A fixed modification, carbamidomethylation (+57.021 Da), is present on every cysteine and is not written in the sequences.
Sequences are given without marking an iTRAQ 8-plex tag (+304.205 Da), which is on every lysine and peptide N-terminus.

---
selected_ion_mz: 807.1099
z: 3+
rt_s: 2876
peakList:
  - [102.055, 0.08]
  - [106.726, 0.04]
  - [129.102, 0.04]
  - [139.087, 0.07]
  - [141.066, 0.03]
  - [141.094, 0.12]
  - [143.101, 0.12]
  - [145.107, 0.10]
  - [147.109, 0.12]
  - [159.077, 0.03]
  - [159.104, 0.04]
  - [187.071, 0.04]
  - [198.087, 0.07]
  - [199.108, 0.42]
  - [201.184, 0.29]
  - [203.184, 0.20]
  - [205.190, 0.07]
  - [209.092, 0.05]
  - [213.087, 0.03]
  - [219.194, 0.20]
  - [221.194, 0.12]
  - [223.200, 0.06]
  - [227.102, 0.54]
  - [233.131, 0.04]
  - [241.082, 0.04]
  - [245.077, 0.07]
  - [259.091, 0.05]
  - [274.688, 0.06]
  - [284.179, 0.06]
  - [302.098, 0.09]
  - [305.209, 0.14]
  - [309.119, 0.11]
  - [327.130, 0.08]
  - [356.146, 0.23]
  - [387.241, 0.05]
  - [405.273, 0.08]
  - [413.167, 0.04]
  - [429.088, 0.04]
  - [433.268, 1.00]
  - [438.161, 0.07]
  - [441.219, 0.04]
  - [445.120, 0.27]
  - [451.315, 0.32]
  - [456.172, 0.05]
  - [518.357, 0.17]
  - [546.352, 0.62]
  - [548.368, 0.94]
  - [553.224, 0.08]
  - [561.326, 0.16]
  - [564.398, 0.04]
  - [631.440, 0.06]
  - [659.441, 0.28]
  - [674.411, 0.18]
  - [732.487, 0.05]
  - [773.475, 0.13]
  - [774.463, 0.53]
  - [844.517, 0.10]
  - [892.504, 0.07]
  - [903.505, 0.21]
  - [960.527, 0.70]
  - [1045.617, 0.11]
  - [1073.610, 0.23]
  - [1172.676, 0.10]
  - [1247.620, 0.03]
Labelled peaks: b1 at 433.268; y2 at 548.368; b6 at 960.527; b2 at 546.352; int PE at 227.102; b4 at 774.463; int PE-CO at 199.108; y1 at 451.315; b3 at 659.441; int PEE at 356.146; b7 at 1073.610; b5 at 903.505; a2 at 518.357; tag ion at 305.209; a7 at 1045.617; b8 at 1172.676; int DEG at 302.098; imm E at 102.055; a1 at 405.273; int DE at 245.077; y6 at 892.504; a3 at 631.440; y2 2+ at 274.688; int EE at 259.091; int PE-H2O at 209.092; int PEEG at 413.167; int EE-H2O at 241.082; int EG at 187.071; int GT at 159.077; int GT-H2O at 141.066
Candidate peptides: {"QLIDEGIVPEEGGTEPK": 0.99}
Modifications: only the fixed ones | Molecular formula: C92[13C]14H175N25[15N]2O36 | Precursor error: -1.0 ppm | Backbone bonds with an ion: 11 of 16 | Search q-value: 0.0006 | Source protein: Zc3hc1 protein (Zc3hc1, B2RYM6) | Residues: 34-50 | Observed mass: 2418.308 Da | Stretches of unproven order: P9-E11, G12-E15

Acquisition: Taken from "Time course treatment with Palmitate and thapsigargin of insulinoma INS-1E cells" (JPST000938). organism=Rattus rattus. Recorded for this sample: material: INS-1E insulinoma cells; strain: INS-1E. The proteins had been digested by trypsin. Acquisition: HCD on LTQ Orbitrap Velos.